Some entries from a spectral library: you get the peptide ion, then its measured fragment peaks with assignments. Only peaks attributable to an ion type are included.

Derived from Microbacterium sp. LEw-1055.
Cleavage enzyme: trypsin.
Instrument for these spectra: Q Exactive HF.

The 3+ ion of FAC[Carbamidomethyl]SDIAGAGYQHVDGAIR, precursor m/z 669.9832
175.119	62	y1
191.118	98	a2
219.113	57	b2
220.074	17	internal-C[Carbamidomethyl]S-CO
232.075	11	internal-AC[Carbamidomethyl]
248.070	16	internal-C[Carbamidomethyl]S
345.087	32	internal-C[Carbamidomethyl]SD-H2O
363.097	95	internal-C[Carbamidomethyl]SD
379.144	17	b3
416.262	100	y4
420.187	13	internal-AGYQ
531.288	35	y5
630.354	59	y6
767.418	72	y7
895.465	29	y8
1115.561	40	y10
1186.573	13	y11
1243.614	48	y12
1314.643	14	y13
Est. probability: 99%

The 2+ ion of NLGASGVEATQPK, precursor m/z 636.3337
101.072	3	Imm-Q
129.103	3	y1-H2O
147.112	3	y1
171.113	4	internal-LG
200.139	100	a2
211.108	12	b2-NH3
226.118	4	internal-QP
226.155	4	y2-H2O
228.134	50	b2
244.166	34	y2
285.155	16	b3
354.215	5	y3-H2O
355.197	5	y3-NH3
473.273	4	y4
483.223	4	b6-NH3
673.349	13	y6
829.440	5	y8
916.470	11	y9
1044.528	16	y11
Est. probability: 99%